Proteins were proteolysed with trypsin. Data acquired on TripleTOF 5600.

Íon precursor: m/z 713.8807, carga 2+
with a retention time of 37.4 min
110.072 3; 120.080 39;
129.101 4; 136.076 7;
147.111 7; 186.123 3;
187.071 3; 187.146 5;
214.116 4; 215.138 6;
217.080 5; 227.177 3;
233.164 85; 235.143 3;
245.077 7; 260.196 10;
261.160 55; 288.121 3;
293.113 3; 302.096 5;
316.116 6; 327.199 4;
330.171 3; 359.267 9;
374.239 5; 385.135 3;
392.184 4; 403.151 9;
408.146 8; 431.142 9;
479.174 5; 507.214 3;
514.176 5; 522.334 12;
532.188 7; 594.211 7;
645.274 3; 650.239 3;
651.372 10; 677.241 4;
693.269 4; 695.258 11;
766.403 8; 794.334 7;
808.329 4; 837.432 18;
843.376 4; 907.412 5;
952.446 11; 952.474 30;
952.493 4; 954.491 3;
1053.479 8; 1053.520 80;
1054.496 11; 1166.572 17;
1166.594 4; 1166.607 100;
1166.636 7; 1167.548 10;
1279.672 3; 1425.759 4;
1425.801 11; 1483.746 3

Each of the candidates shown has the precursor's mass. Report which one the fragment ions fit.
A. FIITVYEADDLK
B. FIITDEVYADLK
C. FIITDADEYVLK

The answer is C, FIITDADEYVLK. b and y ions matched: 9 for A, 10 for B and 14 for C.

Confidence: very high
Assigned peaks:
- y1, 147.111
- y2, 260.196
- y3, 359.267
- y4, 522.334
- y5, 651.372
- y6, 766.403
- y7, 837.432
- y8, 952.474
- y9, 1053.520
- y10, 1166.594
- y11, 1279.672
- b2, 261.160
- b3, 374.239
- b10, 1167.548
- y1-H2O, 129.101
- a2, 233.164
- internal-DA, 187.071
- internal-IT, 215.138
- internal-TD, 217.080
- internal-II, 227.177
- internal-DE, 245.077
- internal-TDA, 288.121
- internal-EY, 293.113
- internal-DAD, 302.096
- internal-ADE, 316.116
- internal-EYV, 392.184
- internal-DADE, 431.142
- internal-ADEY, 479.174
- immonium F, 120.080
- immonium Y, 136.076